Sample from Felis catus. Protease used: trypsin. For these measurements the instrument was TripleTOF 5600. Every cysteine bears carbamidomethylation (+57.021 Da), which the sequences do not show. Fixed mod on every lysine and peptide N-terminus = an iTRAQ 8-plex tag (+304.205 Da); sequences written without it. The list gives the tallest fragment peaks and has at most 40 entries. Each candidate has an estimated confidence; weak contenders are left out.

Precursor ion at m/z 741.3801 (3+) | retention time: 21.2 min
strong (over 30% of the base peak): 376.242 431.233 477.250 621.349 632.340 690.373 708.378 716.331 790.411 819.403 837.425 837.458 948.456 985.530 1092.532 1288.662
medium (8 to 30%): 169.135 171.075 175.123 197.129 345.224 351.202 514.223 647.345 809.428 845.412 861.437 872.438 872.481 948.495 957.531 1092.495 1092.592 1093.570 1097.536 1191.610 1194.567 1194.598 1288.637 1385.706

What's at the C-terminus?
The residue is arginine (R).

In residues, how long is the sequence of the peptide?
Residue count: 21.

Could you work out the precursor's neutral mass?
(m/z − 1.00728) × 3 = 2221.118 Da.

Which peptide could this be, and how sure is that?
ASSASEPPVGSSASASAEGIR
Confidence in the match: almost certain

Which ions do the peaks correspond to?
PV-CO internal (169.135); PV internal (197.129); y3 (345.224); PPVG internal (351.202); b1 (376.242); y9^2 (431.233); b4 (621.349); y6 (632.340); b5-H2O (690.373); b5 (708.378); y8 (790.411); a6 (809.428); b6-H2O (819.403); b6 (837.425); y9 (861.437); y10 (948.456); y12 (1092.532); y13 (1191.610); y14 (1288.637); y15 (1385.706)